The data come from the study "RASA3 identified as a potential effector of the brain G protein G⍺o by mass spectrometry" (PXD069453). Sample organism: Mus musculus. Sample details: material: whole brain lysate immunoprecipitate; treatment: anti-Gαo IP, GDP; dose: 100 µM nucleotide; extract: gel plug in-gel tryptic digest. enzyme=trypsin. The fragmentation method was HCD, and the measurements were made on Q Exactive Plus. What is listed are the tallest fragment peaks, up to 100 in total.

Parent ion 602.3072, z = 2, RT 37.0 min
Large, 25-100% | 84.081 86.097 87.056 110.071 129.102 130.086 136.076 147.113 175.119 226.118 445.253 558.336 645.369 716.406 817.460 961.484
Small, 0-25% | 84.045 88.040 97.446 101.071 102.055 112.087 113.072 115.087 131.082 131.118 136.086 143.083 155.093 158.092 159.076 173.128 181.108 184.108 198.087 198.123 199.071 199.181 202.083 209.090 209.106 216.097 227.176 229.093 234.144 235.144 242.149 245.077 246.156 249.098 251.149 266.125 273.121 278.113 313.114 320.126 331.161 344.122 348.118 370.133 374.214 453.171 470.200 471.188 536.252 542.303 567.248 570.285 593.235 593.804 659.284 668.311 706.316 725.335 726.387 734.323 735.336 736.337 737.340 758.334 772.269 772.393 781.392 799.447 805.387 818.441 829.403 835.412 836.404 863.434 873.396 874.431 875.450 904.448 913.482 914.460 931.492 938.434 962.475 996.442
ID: ASNNTASIAQAR
P(correct): 99%
Competing matches: none found
Modifications: none
Precursor mass error: -0.4 ppm
Intensity explained: 36%
From protein: Guanine nucleotide-binding protein G(I)/G(S)/G(O) subunit gamma-2 (Gng2, P63213)
Protein positions: 2-13
Measured neutral mass: 1202.600 Da
Residues whose order the peaks leave open: A1-S2
Ion assignments:
- y_7, 716.406
- y_6, 645.369
- immonium L/I, 86.097
- y_1, 175.119
- y_4, 445.253
- immonium N, 87.056
- y_8, 817.460
- y_5, 558.336
- y_9, 931.492
- immonium Q-NH3, 84.045
- b_2, 159.076
- y_2, 246.156
- immonium Q, 101.071
- y_3, 374.214
- y_9-NH3, 914.460
- a_2, 131.082
- immonium R-NH3, 112.087
- y_9-H2O, 913.482
- b_3, 273.121
- y_8-H2O, 799.447
- b_5-NH3, 471.188
- y_1-NH3, 158.092
- b_4-NH3, 370.133
- b_5-H2O, 470.200